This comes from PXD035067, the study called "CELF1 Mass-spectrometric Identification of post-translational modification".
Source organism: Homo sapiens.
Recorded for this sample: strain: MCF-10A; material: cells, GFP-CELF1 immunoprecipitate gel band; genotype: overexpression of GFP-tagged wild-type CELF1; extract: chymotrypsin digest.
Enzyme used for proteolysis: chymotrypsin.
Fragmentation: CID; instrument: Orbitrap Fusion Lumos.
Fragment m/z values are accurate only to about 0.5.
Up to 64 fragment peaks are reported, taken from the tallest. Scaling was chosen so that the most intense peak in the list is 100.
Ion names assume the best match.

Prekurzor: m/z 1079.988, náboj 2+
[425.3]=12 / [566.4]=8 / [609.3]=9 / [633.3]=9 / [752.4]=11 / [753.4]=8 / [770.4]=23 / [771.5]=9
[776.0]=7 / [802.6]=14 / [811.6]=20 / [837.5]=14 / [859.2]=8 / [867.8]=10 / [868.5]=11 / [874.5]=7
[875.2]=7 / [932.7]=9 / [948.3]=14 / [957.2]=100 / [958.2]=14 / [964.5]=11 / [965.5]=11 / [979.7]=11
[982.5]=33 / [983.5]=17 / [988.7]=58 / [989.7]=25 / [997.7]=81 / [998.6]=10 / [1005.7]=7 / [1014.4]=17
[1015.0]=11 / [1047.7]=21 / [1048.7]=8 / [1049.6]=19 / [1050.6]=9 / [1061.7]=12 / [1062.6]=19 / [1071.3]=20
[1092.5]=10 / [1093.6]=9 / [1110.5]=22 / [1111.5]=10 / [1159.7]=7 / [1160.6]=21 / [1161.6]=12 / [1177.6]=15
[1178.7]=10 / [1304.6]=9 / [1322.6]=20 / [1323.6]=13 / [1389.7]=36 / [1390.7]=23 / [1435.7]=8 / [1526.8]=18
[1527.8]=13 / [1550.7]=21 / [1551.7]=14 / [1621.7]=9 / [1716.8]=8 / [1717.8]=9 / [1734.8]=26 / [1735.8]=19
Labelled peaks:
y3 +KMF: 425.3
y5 +AI: 609.3
y7 +LD: 837.5
y9 +PD: 1049.6
y10 +Q: 1177.6
y12 +PD: 1389.7
y13 +H: 1526.8
y17^2+: 957.2
b6: 633.3
b7 +H: 770.4
b9 +PD: 982.5
b10 +Q: 1110.5
b12 +PD: 1322.6
b13 +L: 1435.7
b14 +D: 1550.7
b14^2+: 776.0
b15 +A: 1621.7
b15^2+: 811.6
b16 +I: 1734.8
b18^2+ +KM: 997.7
y10-H2O: 1159.7
y10-NH3: 1160.6
y18-H2O^2+: 1005.7
b7-H2O: 752.4
b9-H2O: 964.5
b9-NH3: 965.5
b10-H2O: 1092.5
b12-H2O: 1304.6
b16-H2O: 1716.8
b16-NH3: 1717.8
b18-H2O^2+: 988.7
precursor-H2O^2+: 1071.3
b7 iso1: 771.5
b9 iso1: 983.5
y9 iso1: 1050.6
b10 iso1: 1111.5
y10-NH3 iso1: 1161.6
y10 iso1: 1178.7
b12 iso1: 1323.6
y12 iso1: 1390.7
y13 iso1: 1527.8
b14 iso1: 1551.7
b16 iso1: 1735.8
Peptide: MN[+0.9840]GTLDHPDQPDLDAIKMF 0.90
Modifications: deamidation on N2
Calculated monoisotopic mass: 2157.9711 Da
Bonds covered: 11 of 18
Protein: CUGBP Elav-like family member 1 (CELF1, Q92879)